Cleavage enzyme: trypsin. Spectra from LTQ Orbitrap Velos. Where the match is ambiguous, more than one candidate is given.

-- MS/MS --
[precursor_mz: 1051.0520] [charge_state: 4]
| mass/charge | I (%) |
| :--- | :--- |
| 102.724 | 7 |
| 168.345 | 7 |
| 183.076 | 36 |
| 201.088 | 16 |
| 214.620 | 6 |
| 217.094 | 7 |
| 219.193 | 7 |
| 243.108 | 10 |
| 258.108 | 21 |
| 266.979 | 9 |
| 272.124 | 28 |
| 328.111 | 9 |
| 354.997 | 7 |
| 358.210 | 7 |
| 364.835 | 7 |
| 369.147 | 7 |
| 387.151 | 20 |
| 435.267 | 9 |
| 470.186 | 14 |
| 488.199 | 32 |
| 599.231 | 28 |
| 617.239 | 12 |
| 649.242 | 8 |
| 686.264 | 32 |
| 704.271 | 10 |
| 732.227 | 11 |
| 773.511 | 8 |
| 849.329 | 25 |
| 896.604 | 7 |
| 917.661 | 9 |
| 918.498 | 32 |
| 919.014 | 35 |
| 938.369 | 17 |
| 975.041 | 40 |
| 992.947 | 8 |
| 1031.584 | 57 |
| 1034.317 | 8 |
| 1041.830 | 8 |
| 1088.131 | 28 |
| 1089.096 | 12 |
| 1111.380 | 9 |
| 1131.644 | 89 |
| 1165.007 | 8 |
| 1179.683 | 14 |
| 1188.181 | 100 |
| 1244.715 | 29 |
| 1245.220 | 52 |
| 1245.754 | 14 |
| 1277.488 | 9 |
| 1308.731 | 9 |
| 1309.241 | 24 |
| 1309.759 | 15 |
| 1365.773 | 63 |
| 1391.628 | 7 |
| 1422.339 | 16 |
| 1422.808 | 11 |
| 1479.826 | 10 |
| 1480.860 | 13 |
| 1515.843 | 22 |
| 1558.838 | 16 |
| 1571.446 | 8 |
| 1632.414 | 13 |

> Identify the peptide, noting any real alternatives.
(+42.01)-SAADTESYAFSADINQLLSLIINTFYSNK(+304.21)EIFLR (confident, 99%)

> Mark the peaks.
{"183.076": "b2-H2O", "201.088": "b2", "243.108": "NQ internal", "258.108": "AAD internal", "272.124": "b3", "369.147": "b4-H2O", "387.151": "b4", "435.267": "y3", "470.186": "b5-H2O", "488.199": "b5", "599.231": "b6-H2O", "617.239": "b6", "686.264": "b7-H2O", "704.271": "b7", "849.329": "b8-H2O", "918.498": "y12++", "938.369": "b9", "975.041": "y13++", "1031.584": "y14++", "1088.131": "y15++", "1131.644": "y16++", "1179.683": "y17-NH3++", "1188.181": "y17++", "1244.715": "y18++", "1245.220": "y18++ 13C", "1308.731": "y19++", "1309.241": "y19++ 13C", "1365.773": "y20++", "1422.339": "y21++", "1479.826": "y22++", "1558.838": "y24++", "1632.414": "y25++"}

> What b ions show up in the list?
b2, b3, b4, b5, b6, b7 and b9.

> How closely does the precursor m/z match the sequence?
Calculated m/z: 1051.0466; error: +5.1 ppm.